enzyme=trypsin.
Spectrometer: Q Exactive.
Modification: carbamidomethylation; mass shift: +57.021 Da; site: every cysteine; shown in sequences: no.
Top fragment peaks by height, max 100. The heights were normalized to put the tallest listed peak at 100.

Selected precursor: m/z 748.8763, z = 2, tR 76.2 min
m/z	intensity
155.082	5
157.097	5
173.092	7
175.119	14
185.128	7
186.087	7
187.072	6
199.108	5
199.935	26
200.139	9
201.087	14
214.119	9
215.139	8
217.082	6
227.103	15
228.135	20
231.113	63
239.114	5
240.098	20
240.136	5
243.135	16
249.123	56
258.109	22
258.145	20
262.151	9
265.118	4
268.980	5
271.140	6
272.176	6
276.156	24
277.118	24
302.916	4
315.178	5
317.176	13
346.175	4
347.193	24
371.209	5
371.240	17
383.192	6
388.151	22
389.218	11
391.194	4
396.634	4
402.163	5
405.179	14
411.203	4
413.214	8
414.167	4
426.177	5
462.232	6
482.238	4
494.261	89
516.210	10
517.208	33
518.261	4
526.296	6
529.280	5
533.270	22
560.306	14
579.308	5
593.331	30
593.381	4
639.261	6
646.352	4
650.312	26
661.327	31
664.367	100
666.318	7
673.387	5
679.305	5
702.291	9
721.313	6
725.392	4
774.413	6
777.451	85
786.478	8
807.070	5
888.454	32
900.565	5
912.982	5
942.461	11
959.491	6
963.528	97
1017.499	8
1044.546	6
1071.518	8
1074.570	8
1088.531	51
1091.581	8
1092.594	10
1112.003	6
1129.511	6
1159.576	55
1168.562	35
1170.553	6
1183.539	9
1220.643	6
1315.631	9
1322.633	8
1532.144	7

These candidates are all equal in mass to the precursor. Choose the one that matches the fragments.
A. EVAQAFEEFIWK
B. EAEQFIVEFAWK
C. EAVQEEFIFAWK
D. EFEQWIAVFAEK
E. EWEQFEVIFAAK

EFEQWIAVFAEK, listed as D.

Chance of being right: 99%
Peak assignments: 249.123: a2; 258.145: y2-H2O; 276.156: y2; 277.118: b2; 347.193: y3; 371.209: int(WIA); 388.151: b3-H2O; 389.218: int(AVFA); 405.179: int(FEQ); 494.261: y4; 516.210: b4-H2O; 593.331: y5; 646.352: y6-H2O; 664.367: y6; 702.291: b5-H2O; 777.451: y7; 963.528: y8; 1074.570: y9-NH3; 1091.581: y9; 1220.643: y10
Looks chimeric with: LEYTVIGVNVAAENLQAAESR/3 at m/z 749.73, with 175.119: y1; 243.135: b2; 262.151: y2; 391.194: y3; 462.232: y4; 533.270: y5; 661.327: y6; 774.413: y7; 888.454: y8; 1017.499: y9; 1088.531: y10; 1159.576: y11